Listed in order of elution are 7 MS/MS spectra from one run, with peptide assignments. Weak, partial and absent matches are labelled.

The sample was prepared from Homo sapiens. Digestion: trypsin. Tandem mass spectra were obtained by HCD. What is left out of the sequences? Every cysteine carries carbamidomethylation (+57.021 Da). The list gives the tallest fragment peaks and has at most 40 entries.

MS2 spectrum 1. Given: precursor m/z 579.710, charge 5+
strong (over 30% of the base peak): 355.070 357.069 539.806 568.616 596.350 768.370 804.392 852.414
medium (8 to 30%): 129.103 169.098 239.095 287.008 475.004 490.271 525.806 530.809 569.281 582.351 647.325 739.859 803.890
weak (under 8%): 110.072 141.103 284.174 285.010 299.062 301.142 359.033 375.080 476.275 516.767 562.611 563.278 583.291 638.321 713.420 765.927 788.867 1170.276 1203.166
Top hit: KSENPRGPLVLPAGGGAQDESGSRIHHK
ID confidence: highly likely
Elemental formula: C122H200N42O40
Bond coverage: 10 of 27
Order not shown by the fragments: K1-L9, D19-H26, H27-K28
Peaks accounted for: 284.174 = y2 +HK, 583.291 = y10++, 647.325 = y11++ +Q, 739.859 = y14++ +GGA, 768.370 = y15++ +G, 803.890 = y16++ +A, 852.414 = y17++ +P, 568.616 = y17+++, 490.271 = b9++, 539.806 = b10++ +V, 596.350 = b11++ +L, 765.927 = b16++, 129.103 = y1-H2O, 516.767 = y9-H2O++, 638.321 = y11-H2O++, 141.103 = PA-CO internal, 169.098 = PA internal, 110.072 = imm H, 804.392 = y16++ isotope

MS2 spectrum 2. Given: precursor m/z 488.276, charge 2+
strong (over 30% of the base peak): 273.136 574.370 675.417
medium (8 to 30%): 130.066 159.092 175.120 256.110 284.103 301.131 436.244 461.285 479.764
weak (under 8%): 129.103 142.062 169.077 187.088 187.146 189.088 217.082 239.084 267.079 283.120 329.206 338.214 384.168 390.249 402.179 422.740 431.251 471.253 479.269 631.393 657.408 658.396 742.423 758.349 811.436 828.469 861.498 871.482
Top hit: NWTLASKR
ID confidence: almost certain
Elemental formula: C43H70N14O12
Bond coverage: 6 of 7
Order not shown by the fragments: S6-K7
Peaks accounted for: 175.120 = y1 +R, 390.249 = y3 +SK, 461.285 = y4 +A, 574.370 = y5 +L, 675.417 = y6 +T, 338.214 = y6++, 861.498 = y7 +W, 431.251 = y7++, 301.131 = b2 +NW, 402.179 = b3 +T, 657.408 = y6-H2O, 658.396 = y6-NH3, 329.206 = y6-H2O++, 422.740 = y7-NH3++, 283.120 = b2-H2O, 284.103 = b2-NH3, 384.168 = b3-H2O, 273.136 = a2, 479.269 = p-H2O++, 479.764 = p-NH3++, 159.092 = imm W

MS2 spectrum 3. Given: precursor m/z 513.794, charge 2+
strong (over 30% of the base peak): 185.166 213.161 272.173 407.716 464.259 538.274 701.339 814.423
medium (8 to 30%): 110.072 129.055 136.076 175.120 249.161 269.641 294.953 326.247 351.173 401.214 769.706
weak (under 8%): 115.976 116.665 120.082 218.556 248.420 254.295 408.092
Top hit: VLLYHEPR
ID confidence: almost certain
Elemental formula: C48H75N13O12
Bond coverage: 7 of 7
Order not shown by the fragments: none
Peaks accounted for: 175.120 = y1 +R, 272.173 = y2 +P, 401.214 = y3 +E, 538.274 = y4 +H, 269.641 = y4++, 701.339 = y5 +Y, 351.173 = y5++, 814.423 = y6 +L, 407.716 = y6++, 464.259 = y7++ +L, 213.161 = b2 +VL, 326.247 = b3 +L, 185.166 = a2, 110.072 = imm H, 136.076 = imm Y

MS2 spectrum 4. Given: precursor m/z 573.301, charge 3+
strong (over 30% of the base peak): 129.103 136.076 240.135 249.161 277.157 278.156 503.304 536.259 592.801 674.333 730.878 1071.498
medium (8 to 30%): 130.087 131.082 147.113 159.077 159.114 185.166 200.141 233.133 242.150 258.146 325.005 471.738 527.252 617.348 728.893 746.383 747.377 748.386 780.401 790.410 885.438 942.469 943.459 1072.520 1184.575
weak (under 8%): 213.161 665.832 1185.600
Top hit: ASVLYIEGHMNPKMK
ID confidence: almost certain
Elemental formula: C76H124N20O21S2
Bond coverage: 12 of 14
Order not shown by the fragments: A1-S2, P12-K13
Peaks accounted for: 147.113 = y1 +K, 278.156 = y2 +M, 503.304 = y4 +PK, 617.348 = y5 +N, 748.386 = y6 +M, 885.438 = y7 +H, 942.469 = y8 +G, 471.738 = y8++, 1071.498 = y9 +E, 536.259 = y9++, 592.801 = y10++ +I, 674.333 = y11++ +Y, 730.878 = y12++ +L, 780.401 = y13++ +V, 159.077 = b2 +AS, 258.146 = b3 +V, 129.103 = y1-H2O, 130.087 = y1-NH3, 527.252 = y9-H2O++, 240.135 = b3-H2O, 131.082 = a2, 185.166 = VL-CO internal, 213.161 = VL internal, 249.161 = LY-CO internal, 277.157 = LY internal, 136.076 = imm Y

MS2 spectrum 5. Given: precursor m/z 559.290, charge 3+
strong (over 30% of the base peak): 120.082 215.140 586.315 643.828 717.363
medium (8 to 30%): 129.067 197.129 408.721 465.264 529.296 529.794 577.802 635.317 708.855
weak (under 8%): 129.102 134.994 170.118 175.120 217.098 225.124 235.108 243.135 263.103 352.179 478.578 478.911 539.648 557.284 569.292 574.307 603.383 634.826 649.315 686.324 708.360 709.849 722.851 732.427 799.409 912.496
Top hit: EIFDNQLLEERNR
ID confidence: almost certain
Elemental formula: C71H114N22O25
Bond coverage: 9 of 12
Order not shown by the fragments: E1-I2, E10-N12
Peaks accounted for: 175.120 = y1 +R, 574.307 = y4 +ERN, 352.179 = y5++ +E, 408.721 = y6++ +L, 465.264 = y7++ +L, 529.296 = y8++ +Q, 586.315 = y9++ +N, 643.828 = y10++ +D, 717.363 = y11++ +F, 478.578 = y11+++, 243.135 = b2 +EI, 557.284 = y4-NH3, 686.324 = y5-NH3, 799.409 = y6-NH3, 912.496 = y7-NH3, 577.802 = y9-NH3++, 634.826 = y10-H2O++, 635.317 = y10-NH3++, 708.360 = y11-H2O++, 708.855 = y11-NH3++, 225.124 = b2-H2O, 215.140 = a2, 235.108 = FD-CO internal, 263.103 = FD internal, 120.082 = imm F, 478.911 = y11+++ isotope, 529.794 = y8++ isotope

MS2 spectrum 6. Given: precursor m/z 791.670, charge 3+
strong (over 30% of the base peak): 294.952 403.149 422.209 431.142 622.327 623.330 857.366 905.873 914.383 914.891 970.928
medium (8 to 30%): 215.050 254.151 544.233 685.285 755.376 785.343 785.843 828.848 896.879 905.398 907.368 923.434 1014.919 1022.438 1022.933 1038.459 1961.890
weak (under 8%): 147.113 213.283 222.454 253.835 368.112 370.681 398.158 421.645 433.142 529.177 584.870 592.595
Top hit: ASLCLNGSSLSEDDTERDMGSK selected as M+1
ID confidence: about even
Alternative assignments: ASLCLN(deam)GSSLSEDDTERDMGSK (less likely)
Deamidation and a 13C precursor both add about 1 Da.
Peaks accounted for, assuming the first: 147.113 = y1 +K, 422.209 = y4 +MGS, 923.434 = y8, 1038.459 = y9 +D, 685.285 = y12++ +SED, 785.343 = y14++ +SL, 828.848 = y15++ +S, 857.366 = y16++ +G, 914.383 = y17++ +N, 970.928 = y18++ +L, 905.398 = y8-H2O, 905.873 = y17-NH3++, 254.151 = b3-H2O, 785.843 = y14++ isotope, 914.891 = y17++ isotope

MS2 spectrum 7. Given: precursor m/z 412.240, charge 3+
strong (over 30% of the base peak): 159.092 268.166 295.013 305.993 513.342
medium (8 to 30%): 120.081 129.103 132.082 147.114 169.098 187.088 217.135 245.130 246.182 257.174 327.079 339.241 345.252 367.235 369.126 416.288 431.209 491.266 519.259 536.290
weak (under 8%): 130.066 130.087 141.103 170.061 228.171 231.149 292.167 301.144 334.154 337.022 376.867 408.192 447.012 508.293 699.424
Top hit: KYPFWPAVVK
ID confidence: almost certain
Elemental formula: C64H91N13O12
Bond coverage: 7 of 9
Order not shown by the fragments: K1-Y2, P3-F4
Peaks accounted for: 147.114 = y1 +K, 246.182 = y2 +V, 345.252 = y3 +V, 416.288 = y4 +A, 513.342 = y5 +P, 257.174 = y5++, 699.424 = y6 +W, 292.167 = b2 +KY, 536.290 = b4 +PF, 129.103 = y1-H2O, 130.087 = y1-NH3, 228.171 = y2-H2O, 519.259 = b4-NH3, 508.293 = a4, 141.103 = PA-CO internal, 169.098 = PA internal, 217.135 = PF-CO internal, 245.130 = PF internal, 268.166 = PAV internal, 334.154 = FW internal, 367.235 = PAVV internal, 408.192 = YPF internal, 431.209 = PFW internal, 120.081 = imm F, 159.092 = imm W